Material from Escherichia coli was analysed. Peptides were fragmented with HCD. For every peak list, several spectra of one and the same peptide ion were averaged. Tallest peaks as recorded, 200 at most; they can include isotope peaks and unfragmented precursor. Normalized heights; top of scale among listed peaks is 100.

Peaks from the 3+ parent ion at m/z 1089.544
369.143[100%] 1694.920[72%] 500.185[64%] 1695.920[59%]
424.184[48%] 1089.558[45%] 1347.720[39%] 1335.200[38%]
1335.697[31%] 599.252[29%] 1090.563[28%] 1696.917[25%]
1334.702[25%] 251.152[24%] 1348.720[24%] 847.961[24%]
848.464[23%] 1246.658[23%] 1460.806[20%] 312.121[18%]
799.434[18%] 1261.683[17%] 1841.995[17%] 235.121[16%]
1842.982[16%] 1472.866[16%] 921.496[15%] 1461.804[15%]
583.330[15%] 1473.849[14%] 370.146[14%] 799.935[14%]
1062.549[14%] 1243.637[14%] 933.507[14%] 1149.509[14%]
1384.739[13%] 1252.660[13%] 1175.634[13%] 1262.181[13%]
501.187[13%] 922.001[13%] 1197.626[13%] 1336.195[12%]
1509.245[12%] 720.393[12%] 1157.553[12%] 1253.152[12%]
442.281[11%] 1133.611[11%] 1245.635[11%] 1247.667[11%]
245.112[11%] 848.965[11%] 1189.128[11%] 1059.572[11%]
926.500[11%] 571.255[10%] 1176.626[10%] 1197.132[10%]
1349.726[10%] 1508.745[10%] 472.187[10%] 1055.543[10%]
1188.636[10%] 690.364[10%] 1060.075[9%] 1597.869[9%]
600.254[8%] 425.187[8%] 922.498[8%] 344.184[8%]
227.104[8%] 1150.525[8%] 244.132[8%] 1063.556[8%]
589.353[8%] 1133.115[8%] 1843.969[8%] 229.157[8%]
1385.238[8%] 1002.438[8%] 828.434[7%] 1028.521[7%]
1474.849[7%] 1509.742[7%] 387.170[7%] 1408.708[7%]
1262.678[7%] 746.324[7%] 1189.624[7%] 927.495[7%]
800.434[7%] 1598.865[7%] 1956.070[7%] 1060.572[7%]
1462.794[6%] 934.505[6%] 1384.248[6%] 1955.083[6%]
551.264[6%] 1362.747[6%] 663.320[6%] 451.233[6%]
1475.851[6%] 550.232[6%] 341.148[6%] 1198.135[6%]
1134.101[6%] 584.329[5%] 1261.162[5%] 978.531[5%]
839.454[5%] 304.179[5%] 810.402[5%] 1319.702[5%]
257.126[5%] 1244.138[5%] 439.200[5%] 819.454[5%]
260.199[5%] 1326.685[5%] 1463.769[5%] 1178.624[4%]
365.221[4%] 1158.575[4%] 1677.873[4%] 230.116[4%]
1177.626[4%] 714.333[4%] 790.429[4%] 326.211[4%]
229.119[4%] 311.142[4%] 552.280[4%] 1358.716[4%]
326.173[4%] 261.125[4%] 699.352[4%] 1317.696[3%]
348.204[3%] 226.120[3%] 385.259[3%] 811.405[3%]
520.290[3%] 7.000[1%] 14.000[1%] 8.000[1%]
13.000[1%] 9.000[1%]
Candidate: Q[Gln->pyro-Glu]EAGMVFQQFYLFPHLTALENVMFGPLR
Confidence: 0.99
Modified residues: cyclisation to pyroglutamate on Q1; Chemical formula: C154H224N36O39S2; Monoisotopic mass: 3265.6093 Da; Share of listed intensity explained: 74%; Protein: Glutamine transport ATP-binding protein GlnQ (glnQ, P10346)
Ions assigned:
385.259 y3
442.281 y4
589.353 y5
720.393 y6
819.454 y7
933.507 y8
1062.549 y9
1175.634 y10
1246.658 y11
1347.720 y12
1460.806 y13
1597.869 y14
799.434 y14++
1694.920 y15
847.961 y15++
1841.995 y16
921.496 y16++
1955.083 y17
1059.572 y18++
1133.115 y19++
1197.132 y20++
1261.162 y21++
1334.702 y22++
1384.248 y23++
312.121 b3
369.143 b4
500.185 b5
599.252 b6
746.324 b7
1002.438 b9
1149.509 b10
790.429 y14-H2O++
1677.873 y15-NH3
839.454 y15-NH3++
1188.636 y20-NH3++
1252.660 y21-NH3++
341.148 a4
472.187 a5
571.255 a6
1089.558 parent+++
235.121 int(PH)
251.152 int(HL)
257.126 int(QQ)
311.142 int(FY)
348.204 int(PHL)
439.200 int(QFY)
520.290 int(PHLTA)
551.264 int(FQQF)
552.280 int(QFYL)
370.146 b4 isotope
501.187 b5 isotope
600.254 b6 isotope
799.935 y14++ isotope
800.434 y14++ 2nd isotope
848.464 y15++ isotope
848.965 y15++ 2nd isotope
922.001 y16++ isotope
922.498 y16++ 2nd isotope
934.505 y8 isotope
1060.075 y18++ isotope
1060.572 y18++ 2nd isotope
1063.556 y9 isotope
1133.611 y19++ isotope
1134.101 y19++ 2nd isotope
1150.525 b10 isotope
1176.626 y10 isotope
1177.626 y10 2nd isotope
1178.624 y10 3rd isotope
1189.128 y20-NH3++ isotope
1189.624 y20-NH3++ 2nd isotope
1197.626 y20++ isotope
1198.135 y20++ 2nd isotope
1247.667 y11 isotope
1253.152 y21-NH3++ isotope
1335.200 y22++ isotope
1335.697 y22++ 2nd isotope
1336.195 y22++ 3rd isotope
1348.720 y12 isotope
1349.726 y12 2nd isotope
1384.739 y23++ isotope
1385.238 y23++ 2nd isotope
1461.804 y13 isotope
1462.794 y13 2nd isotope
1598.865 y14 isotope
1695.920 y15 isotope
1696.917 y15 2nd isotope
1842.982 y16 isotope
1843.969 y16 2nd isotope
1956.070 y17 isotope